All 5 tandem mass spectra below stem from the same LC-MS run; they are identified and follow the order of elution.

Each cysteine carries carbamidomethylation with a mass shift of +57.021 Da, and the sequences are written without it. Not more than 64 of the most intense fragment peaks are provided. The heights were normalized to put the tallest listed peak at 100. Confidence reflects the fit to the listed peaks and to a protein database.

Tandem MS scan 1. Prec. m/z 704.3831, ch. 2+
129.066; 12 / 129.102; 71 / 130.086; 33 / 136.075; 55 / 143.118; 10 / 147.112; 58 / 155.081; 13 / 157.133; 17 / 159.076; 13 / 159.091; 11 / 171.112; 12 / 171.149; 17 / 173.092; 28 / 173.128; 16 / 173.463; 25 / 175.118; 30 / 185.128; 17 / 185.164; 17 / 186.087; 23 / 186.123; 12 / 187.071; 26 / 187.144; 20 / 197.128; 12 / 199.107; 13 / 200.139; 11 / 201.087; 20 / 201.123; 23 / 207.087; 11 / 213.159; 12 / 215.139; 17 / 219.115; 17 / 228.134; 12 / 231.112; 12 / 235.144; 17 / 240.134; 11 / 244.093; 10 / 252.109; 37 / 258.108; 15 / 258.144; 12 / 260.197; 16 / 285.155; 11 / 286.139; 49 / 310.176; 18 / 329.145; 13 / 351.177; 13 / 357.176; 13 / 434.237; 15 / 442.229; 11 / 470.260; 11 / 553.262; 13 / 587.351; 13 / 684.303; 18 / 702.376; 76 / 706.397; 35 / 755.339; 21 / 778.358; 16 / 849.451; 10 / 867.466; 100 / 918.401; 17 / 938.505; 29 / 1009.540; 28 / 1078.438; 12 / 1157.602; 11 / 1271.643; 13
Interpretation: GQ(deam)VLAAPGSIQTHK, probable, 85%; else other, unlikely, 15%
Explained peaks: [(147.11, "y1"), (867.47, "y8"), (434.24, "y8++"), (938.51, "y9"), (1009.54, "y10"), (187.07, "b2"), (286.14, "b3"), (470.26, "b5"), (129.10, "y1-H2O"), (130.09, "y1-NH3"), (849.45, "y8-H2O"), (159.08, "a2"), (258.14, "a3"), (240.13, "AAP internal")]

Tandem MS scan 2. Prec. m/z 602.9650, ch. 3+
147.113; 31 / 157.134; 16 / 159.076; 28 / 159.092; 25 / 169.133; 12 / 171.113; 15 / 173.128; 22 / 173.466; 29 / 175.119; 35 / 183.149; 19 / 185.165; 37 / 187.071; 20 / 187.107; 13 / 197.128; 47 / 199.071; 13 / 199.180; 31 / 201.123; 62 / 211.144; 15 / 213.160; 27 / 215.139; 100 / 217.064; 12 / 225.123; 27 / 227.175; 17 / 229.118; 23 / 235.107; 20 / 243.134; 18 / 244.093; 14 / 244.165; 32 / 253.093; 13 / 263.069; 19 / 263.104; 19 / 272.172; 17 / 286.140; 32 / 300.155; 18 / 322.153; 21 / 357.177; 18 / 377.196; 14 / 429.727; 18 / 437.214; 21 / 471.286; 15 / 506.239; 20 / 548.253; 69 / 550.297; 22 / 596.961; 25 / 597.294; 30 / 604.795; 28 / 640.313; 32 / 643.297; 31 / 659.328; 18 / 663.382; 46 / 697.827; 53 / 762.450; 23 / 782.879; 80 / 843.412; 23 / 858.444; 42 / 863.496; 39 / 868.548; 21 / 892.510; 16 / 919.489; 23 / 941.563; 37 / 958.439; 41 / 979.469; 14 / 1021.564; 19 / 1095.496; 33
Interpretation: ALN(deam)LDAIHDTVHEMAR, probable, 90%
Explained peaks: [(175.12, "y1"), (377.20, "y3"), (506.24, "y4"), (643.30, "y5"), (322.15, "y5++"), (843.41, "y7"), (958.44, "y8"), (1095.50, "y9"), (548.25, "y9++"), (604.80, "y10++"), (640.31, "y11++"), (697.83, "y12++"), (300.16, "b3"), (157.13, "a2"), (596.96, "parent-H2O+++"), (597.29, "parent-NH3+++"), (437.21, "DAIH internal")]

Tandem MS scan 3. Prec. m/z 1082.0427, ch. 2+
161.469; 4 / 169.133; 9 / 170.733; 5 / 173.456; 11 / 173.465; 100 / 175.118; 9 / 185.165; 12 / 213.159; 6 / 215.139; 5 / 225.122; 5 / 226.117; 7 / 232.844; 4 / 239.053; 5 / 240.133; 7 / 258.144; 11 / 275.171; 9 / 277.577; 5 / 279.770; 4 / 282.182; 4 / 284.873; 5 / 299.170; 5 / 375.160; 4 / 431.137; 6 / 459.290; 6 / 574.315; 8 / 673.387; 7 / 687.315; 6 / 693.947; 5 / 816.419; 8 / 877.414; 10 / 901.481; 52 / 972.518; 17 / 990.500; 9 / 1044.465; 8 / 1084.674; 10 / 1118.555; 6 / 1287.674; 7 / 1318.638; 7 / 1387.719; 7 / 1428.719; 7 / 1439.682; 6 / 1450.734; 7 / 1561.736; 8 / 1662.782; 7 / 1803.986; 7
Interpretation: IVSAGSCTTNSLAPMVN(deam)ALQK, probable, 90%
Explained peaks: [(275.17, "y2"), (459.29, "y4"), (574.32, "y5"), (673.39, "y6"), (901.48, "y8"), (972.52, "y9"), (1387.72, "y13"), (213.16, "b2"), (877.41, "b9"), (258.14, "y2-NH3"), (282.18, "b3-H2O"), (185.17, "a2")]

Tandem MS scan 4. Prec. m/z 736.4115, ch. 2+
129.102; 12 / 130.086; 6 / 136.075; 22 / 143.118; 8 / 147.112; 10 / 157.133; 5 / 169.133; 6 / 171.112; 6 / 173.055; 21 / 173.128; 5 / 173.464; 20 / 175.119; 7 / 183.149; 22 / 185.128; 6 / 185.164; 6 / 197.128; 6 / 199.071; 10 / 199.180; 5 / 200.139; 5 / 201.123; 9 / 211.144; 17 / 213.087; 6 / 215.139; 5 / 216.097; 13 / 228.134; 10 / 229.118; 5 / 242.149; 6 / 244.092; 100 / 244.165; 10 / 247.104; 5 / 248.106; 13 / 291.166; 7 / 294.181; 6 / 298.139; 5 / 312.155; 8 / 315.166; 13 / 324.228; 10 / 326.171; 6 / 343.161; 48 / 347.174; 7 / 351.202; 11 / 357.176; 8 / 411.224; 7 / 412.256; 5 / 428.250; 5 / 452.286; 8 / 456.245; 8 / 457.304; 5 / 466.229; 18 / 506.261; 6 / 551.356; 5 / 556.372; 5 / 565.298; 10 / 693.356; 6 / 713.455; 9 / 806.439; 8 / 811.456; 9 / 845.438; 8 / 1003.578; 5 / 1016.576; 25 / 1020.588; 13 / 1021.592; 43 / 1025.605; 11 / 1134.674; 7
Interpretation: DGAVLPIIQVN(deam)GFK, confident, 99%
Explained peaks: [(147.11, "y1"), (294.18, "y2"), (351.20, "y3"), (466.23, "y4"), (565.30, "y5"), (693.36, "y6"), (806.44, "y7"), (1016.58, "y9"), (173.06, "b2"), (244.09, "b3"), (343.16, "b4"), (456.25, "b5"), (129.10, "y1-H2O"), (130.09, "y1-NH3"), (216.10, "a3"), (315.17, "a4"), (428.25, "a5"), (228.13, "GAV internal"), (324.23, "LPI internal"), (452.29, "PIIQ internal"), (551.36, "PIIQV internal")]

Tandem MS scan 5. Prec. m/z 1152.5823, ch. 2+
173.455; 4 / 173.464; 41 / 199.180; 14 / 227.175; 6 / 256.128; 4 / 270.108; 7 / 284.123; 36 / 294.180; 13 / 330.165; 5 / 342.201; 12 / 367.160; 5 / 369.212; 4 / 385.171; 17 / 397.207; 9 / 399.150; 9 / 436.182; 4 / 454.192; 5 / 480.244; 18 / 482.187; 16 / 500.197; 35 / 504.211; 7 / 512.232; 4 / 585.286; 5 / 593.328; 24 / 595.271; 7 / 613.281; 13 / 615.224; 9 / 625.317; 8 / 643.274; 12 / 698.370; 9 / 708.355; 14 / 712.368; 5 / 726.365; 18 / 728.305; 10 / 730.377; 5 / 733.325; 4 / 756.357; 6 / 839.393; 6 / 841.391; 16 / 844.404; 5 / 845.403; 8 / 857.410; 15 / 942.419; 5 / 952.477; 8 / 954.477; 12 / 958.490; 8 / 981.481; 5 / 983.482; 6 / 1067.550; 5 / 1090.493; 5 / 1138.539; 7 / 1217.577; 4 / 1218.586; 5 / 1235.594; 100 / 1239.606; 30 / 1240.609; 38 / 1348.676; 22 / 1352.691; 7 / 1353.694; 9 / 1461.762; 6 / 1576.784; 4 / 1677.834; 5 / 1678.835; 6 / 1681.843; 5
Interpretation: ILDPGETDILPGELMDIGEFK at M+2, confident, 99%
Explained peaks: [(294.18, "y2"), (480.24, "y4"), (593.33, "y5"), (708.36, "y6"), (839.39, "y7"), (952.48, "y8"), (1138.54, "y10"), (1235.59, "y11"), (1348.68, "y12"), (1461.76, "y13"), (1576.78, "y14"), (1677.83, "y15"), (227.18, "b2"), (342.20, "b3"), (625.32, "b6"), (726.37, "b7"), (841.39, "b8"), (954.48, "b9"), (1067.55, "b10"), (1217.58, "y11-H2O"), (199.18, "a2"), (698.37, "a7"), (270.11, "DPG internal"), (284.12, "PGE internal"), (330.17, "TDI internal"), (385.17, "PGET internal"), (397.21, "LPGE internal"), (399.15, "DPGE internal"), (500.20, "PGETD internal"), (613.28, "PGETDI internal"), (643.27, "PGELMD internal"), (1218.59, "y11-H2O M+1"), (1678.84, "y15 M+1")]

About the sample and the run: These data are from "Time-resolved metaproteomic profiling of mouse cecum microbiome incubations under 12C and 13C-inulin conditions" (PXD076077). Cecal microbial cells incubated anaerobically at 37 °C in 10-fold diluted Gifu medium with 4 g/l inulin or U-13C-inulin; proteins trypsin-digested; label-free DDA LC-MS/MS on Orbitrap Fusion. Digestion protease: trypsin. Measured on Orbitrap Fusion (HCD).